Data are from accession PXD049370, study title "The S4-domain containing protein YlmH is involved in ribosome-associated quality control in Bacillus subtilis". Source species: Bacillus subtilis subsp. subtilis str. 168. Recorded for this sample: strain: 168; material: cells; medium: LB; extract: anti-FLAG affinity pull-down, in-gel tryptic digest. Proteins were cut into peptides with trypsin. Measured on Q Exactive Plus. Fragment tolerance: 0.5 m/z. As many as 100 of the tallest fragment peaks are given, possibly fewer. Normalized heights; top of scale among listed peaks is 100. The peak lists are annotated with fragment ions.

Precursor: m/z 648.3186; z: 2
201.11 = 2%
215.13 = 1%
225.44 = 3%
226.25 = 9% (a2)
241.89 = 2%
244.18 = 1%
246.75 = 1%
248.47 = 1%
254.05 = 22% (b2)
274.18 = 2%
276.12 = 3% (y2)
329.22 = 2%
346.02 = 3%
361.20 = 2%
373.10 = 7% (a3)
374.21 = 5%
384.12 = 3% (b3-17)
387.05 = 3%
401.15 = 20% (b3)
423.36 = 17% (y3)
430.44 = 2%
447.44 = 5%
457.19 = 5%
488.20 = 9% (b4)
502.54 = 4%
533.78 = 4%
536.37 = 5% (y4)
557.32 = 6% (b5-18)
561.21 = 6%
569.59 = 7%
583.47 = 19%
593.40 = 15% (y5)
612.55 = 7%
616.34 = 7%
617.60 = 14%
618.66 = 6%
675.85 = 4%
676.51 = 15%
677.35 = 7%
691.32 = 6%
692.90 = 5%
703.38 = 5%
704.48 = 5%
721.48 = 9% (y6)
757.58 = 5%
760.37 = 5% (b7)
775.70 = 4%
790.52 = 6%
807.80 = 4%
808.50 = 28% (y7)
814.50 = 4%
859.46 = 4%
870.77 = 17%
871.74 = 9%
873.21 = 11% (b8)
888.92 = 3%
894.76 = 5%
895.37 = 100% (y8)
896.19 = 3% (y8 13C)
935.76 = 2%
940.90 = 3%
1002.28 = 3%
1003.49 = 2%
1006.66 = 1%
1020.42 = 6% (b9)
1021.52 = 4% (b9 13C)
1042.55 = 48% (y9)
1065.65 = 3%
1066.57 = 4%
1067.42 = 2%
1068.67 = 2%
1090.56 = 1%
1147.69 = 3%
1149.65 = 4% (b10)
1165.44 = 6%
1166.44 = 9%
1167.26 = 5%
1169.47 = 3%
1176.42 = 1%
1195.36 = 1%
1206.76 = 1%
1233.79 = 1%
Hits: {"[Delta:H(2)C(2)]-NLFSSQGIM[Oxidation]EK": "probable, 85%"}
Error: -0.1 ppm; Explained intensity: 55%; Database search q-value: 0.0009; Source protein: Small ribosomal subunit protein bS16 (rpsP, P21474); Position in protein: 72-82; Organism: Bacillus subtilis; Measured neutral mass: 1294.623 Da; Order taken from the database: N1-L2